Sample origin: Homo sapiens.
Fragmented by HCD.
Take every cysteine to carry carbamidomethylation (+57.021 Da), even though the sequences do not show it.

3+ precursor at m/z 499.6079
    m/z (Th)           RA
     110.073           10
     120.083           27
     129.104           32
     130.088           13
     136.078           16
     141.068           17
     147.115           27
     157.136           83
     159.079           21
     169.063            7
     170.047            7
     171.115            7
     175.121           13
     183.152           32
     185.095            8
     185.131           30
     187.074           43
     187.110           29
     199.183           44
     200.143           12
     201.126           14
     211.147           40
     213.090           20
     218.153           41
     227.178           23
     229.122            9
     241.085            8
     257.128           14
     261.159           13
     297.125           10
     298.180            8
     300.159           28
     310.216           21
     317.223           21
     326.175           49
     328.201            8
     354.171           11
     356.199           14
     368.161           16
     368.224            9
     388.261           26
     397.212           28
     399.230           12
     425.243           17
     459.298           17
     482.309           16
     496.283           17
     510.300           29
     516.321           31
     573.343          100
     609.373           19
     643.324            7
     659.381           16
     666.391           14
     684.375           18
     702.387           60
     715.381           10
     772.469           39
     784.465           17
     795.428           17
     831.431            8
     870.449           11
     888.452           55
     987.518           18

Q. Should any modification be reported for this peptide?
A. No modification to report.

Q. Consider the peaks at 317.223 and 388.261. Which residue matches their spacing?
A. Peak-to-peak difference 71.038; matches alanine (A), residue mass 71.037.

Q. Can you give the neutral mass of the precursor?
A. 1495.802 Da = 3 × (m/z − 1.00728).

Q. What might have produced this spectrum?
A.
1) AIDPLVGEEGGAAVAK (prob. 99%)

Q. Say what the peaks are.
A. 129.104 -> y1-H2O, 130.088 -> y1-NH3, 147.115 -> y1, 157.136 -> a2, 159.079 -> int GE-CO, 169.063 -> int GE-H2O, 171.115 -> int AV, 183.152 -> int PL-CO, 185.095 -> int DP-CO, 185.131 -> b2, 187.074 -> int GE, 200.143 -> y2-H2O, 201.126 -> y2-NH3, 211.147 -> int PL, 213.090 -> int DP, 218.153 -> y2, 229.122 -> int ID, 257.128 -> int GGAA, 300.159 -> b3, 310.216 -> int PLV, 317.223 -> y3, 326.175 -> int IDP, 388.261 -> y4, 397.212 -> b4, 399.230 -> int LVGE, 425.243 -> int DPLV, 459.298 -> y5, 496.283 -> int PLVGE, 510.300 -> b5, 516.321 -> y6, 573.343 -> y7, 609.373 -> b6, 666.391 -> b7, 684.375 -> y8-H2O, 702.387 -> y8, 795.428 -> b8, 831.431 -> y9, 870.449 -> y10-H2O, 888.452 -> y10, 987.518 -> y11